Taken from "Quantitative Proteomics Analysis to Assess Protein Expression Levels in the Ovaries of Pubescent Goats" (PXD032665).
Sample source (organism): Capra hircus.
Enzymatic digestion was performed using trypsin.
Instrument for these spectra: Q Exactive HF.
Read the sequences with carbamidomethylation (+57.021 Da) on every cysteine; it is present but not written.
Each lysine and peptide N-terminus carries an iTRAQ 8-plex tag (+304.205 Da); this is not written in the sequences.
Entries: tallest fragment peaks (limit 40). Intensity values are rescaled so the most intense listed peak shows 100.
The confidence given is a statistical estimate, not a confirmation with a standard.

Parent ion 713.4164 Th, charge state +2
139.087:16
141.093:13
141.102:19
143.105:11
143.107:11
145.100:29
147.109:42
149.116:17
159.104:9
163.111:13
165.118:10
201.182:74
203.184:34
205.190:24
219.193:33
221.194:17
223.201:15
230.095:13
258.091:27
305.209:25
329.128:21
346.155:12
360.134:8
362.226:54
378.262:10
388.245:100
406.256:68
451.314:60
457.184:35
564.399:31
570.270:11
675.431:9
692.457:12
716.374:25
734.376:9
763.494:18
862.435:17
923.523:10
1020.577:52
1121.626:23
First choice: TPCAQLK - 0.99
Elemental formula: C48[13C]14H108N16[15N]2O17S
Matched intensity: 38%
Cleavages seen: 6 of 6
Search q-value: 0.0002
Stretches of unproven order: none
Annotated peaks:
139.087:16 (?)
141.093:13 (?)
141.102:19 (?)
143.105:11 (?)
143.107:11 (?)
145.100:29 (?)
147.109:42 (?)
149.116:17 (?)
159.104:9 (?)
163.111:13 (?)
165.118:10 (?)
201.182:74 (?)
203.184:34 (?)
205.190:24 (?)
219.193:33 (?)
221.194:17 (?)
223.201:15 (?)
230.095:13 (?)
258.091:27 (?)
305.209:25 (cleaved tag)
329.128:21 (internal-PCA)
346.155:12 (?)
360.134:8 (internal-CAQ)
362.226:54 (?)
378.262:10 (a1)
388.245:100 (?)
406.256:68 (b1)
451.314:60 (y1)
457.184:35 (internal-PCAQ)
564.399:31 (y2)
570.270:11 (internal-PCAQL)
675.431:9 (y3-17)
692.457:12 (y3)
716.374:25 (?)
734.376:9 (b4)
763.494:18 (y4)
862.435:17 (b5)
923.523:10 (y5)
1020.577:52 (y6)
1121.626:23 (?)